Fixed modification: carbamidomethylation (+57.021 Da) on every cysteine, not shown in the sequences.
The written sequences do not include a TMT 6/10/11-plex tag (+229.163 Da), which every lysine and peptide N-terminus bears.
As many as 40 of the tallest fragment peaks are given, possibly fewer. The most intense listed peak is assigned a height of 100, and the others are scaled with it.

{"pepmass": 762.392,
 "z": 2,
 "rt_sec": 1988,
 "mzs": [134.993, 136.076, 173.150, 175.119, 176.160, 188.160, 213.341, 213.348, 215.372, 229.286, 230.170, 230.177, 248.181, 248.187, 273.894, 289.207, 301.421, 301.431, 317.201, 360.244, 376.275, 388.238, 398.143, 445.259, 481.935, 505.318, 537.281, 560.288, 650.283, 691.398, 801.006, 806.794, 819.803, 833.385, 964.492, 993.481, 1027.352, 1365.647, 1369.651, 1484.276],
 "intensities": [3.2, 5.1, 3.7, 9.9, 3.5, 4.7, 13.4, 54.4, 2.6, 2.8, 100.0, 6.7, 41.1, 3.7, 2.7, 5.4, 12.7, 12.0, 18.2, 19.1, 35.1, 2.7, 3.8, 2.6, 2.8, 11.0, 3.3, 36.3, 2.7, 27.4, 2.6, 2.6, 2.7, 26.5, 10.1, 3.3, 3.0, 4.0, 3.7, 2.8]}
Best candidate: SAGDGTDWEK [almost certain, 99%]
PTMs: only the fixed ones
Molecular formula: C60[13C]8H104N14[15N]2O23
From protein: Striatin (Strn, O55106)
Protein's organism: Mus musculus
Precursor neutral mass: 1522.769 Da
Residues whose order the peaks leave open: G5-D7
Assignments:
| m/z | ion |
|---|---|
| 376.28 | y1 |
| 505.32 | y2 |
| 691.40 | y3 |
| 964.49 | y6 |
| 317.20 | b1 |
| 388.24 | b2 |
| 445.26 | b3 |
| 560.29 | b4 |
| 833.39 | b7 |
| 289.21 | a1 |
| 360.24 | a2 |
| 230.17 | whole tag |

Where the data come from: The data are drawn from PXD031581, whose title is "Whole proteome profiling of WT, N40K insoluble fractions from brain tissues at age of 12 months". The biological source of the sample is Mus musculus. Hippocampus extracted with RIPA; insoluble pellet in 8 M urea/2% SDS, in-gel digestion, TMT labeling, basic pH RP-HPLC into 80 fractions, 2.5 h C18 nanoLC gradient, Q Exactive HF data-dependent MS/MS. Conditions of this sample: run type: fraction series; material: hippocampus; time: 12 months of age; extract: RIPA-insoluble fraction (8 M urea, 2% SDS); tmt mix: wild type and N40K transgenic; fraction: 28. Protease for the digest: trypsin. The instrument was Q Exactive HF, and the fragmentation method was HCD.